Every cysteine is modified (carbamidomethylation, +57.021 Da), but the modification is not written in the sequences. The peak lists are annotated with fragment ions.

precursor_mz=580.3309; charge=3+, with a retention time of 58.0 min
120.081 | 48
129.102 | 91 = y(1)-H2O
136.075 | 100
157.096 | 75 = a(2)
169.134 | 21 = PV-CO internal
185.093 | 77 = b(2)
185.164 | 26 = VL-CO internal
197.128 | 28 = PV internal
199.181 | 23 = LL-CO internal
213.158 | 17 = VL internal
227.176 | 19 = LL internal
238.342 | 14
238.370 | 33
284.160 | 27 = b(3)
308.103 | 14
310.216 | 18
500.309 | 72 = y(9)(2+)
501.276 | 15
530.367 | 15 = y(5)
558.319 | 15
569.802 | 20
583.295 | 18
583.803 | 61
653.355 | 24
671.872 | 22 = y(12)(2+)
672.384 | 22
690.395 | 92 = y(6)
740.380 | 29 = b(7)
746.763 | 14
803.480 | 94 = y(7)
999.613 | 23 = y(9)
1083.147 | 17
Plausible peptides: {"SPVLLDDPVLCAIAKK": "fairly high"}
Monoisotopic mass: 1737.9699 Da | Explained intensity: 63% | Bond coverage: 7 of 15 | From protein: 3-alpha-hydroxysteroid dehydrogenase (Akr1c9, P23457) | Location: 232-247 | Species: Rattus norvegicus | Neutral mass: 1737.971 Da | Order taken from the database: S1-P2, L5-D7, P8-V9, A12-K16

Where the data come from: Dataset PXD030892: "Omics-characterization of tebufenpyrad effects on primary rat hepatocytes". Taxon: Rattus norvegicus. Recorded for this sample: treatment: vehicle (DMSO); dose: 0 µM (1% DMSO); time: 24 h. enzyme=trypsin. Measurements were performed with Q Exactive as the instrument.